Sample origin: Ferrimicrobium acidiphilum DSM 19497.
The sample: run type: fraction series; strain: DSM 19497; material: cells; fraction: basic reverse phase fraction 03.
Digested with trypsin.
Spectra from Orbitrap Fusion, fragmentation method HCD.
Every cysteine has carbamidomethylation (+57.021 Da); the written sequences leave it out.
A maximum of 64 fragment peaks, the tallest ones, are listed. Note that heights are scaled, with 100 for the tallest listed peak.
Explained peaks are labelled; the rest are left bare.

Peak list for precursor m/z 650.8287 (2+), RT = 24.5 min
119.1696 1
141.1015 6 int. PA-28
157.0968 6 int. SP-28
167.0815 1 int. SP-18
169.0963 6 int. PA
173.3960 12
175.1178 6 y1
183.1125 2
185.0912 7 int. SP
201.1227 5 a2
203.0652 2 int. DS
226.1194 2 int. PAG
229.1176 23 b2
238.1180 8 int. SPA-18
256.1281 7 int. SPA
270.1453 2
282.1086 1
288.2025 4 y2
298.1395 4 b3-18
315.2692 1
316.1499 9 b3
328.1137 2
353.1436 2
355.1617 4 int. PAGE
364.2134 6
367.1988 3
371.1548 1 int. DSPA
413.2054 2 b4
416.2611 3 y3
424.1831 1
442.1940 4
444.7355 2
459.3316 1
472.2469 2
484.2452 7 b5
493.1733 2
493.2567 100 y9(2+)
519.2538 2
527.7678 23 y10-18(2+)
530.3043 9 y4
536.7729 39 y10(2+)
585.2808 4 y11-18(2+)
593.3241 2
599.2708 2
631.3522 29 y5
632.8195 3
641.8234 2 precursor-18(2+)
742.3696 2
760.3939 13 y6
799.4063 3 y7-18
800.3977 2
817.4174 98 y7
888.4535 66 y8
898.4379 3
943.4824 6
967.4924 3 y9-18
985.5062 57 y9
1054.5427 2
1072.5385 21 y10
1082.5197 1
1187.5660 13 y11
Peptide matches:
1) LDSPAGETNQLR 0.99
Modifications: none
Calculated mass: 1299.6419 Da
Precursor mass error: +0.7 ppm
Bond coverage: 11 of 11
Taxon: Ferrimicrobium acidiphilum
Observed mass: 1299.643 Da
Residues whose order the peaks leave open: none